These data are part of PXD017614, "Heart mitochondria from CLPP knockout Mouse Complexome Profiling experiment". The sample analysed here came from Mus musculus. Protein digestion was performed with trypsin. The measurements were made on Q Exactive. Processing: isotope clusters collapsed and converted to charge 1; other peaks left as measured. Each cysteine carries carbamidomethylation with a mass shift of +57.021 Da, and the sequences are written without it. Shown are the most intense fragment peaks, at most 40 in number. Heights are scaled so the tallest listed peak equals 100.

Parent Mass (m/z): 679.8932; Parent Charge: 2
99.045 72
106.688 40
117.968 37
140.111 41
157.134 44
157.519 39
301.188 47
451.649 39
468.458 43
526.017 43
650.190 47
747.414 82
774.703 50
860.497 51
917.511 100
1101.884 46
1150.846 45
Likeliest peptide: AGTAVVLHAPPPTK
Match probability: 0.60
Lower-ranked matches: -
Measured neutral mass: 1357.772 Da
Peaks accounted for:
747.414  y7
860.497  y8
917.511  b10